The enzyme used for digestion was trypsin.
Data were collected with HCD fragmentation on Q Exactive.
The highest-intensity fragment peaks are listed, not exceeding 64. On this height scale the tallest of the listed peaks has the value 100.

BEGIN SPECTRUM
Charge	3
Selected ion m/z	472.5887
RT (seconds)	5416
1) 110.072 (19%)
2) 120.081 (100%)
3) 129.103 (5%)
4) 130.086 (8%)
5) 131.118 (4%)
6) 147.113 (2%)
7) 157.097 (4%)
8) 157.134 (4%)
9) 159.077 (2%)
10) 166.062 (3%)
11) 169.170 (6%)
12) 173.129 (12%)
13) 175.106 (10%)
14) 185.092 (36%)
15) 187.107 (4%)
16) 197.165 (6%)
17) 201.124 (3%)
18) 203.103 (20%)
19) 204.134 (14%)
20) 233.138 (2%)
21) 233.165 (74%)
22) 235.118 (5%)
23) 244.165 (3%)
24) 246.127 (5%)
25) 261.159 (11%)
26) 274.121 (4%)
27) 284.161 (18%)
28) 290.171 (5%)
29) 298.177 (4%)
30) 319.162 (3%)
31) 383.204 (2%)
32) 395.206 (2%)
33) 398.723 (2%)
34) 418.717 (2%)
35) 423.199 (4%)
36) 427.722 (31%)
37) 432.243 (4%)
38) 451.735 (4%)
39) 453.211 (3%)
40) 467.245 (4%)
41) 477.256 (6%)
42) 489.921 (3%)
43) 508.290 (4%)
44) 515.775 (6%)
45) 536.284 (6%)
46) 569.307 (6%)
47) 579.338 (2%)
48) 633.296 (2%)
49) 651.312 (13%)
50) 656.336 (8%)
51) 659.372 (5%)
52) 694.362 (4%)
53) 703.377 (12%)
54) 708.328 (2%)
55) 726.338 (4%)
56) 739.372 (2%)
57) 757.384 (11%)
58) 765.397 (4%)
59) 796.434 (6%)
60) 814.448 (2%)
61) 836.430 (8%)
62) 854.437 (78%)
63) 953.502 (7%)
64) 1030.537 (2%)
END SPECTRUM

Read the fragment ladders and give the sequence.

Given a precursor m/z of 472.5887 and a charge of 3+, the neutral mass equals 1414.744 Da.

y-ion ladder, read starting at the C-terminus, from H2O plus a proton (19.018):
y1 147.113: +128.095 = K
y2 204.134: +57.021 = G
y3 319.162: +115.028 = D
y4 432.243: +113.081 = L/I
y5 569.307: +137.064 = H
y6 656.336: +87.029 = S
y7 757.384: +101.048 = T
y8 854.437: +97.053 = P
y9 953.502: +99.065 = V
Remaining mass between the last y ion and MH+: 462.25 = an unassigned stretch

b series, reading in from the N-terminus, initial value a proton (1.007):
b2 261.159: +260.152 = maybe F + L/I; order not shown
b? 659.372: +398.213 = an unassigned stretch

b 261.159 plus y 953.502 differs from the neutral mass plus two protons by 202.10 = maybe T + T

What the steps support is <260.152><202.10>VPTSHLDGK; they leave the rest open. Leu and Ile weigh the same, so both are written L.

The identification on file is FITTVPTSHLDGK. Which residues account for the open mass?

260.152: FI, 260.152 by calculation
202.10: TT, 202.095 by calculation
The peptide's calculated mass is 1414.746 Da.

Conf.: secure
Peak labels: {"Imm-H": 110.072, "Imm-F": 120.081, "y(1)-H2O": 129.103, "y(1)-NH3": 130.086, "y(1)": 147.113, "internal TV-CO": 173.129, "internal TT-CO": 175.106, "internal TT-H2O": 185.092, "y(2)-NH3": 187.107, "internal TV": 201.124, "internal TT": 203.103, "y(2)": 204.134, "a(2)": 233.165, "b(2)": 261.159, "internal TVP": 298.177, "y(3)": 319.162, "y(8)-H2O(2+)": 418.717, "internal PTSH": 423.199, "y(8)(2+)": 427.722, "y(4)": 432.243, "internal SHLD": 453.211, "y(9)(2+)": 477.256, "internal PTSHL": 536.284, "y(5)": 569.307, "internal PTSHLD": 651.312, "y(6)": 656.336, "b(6)": 659.372, "y(7)-H2O": 739.372, "y(7)": 757.384, "y(8)-H2O": 836.430, "y(8)": 854.437, "y(9)": 953.502}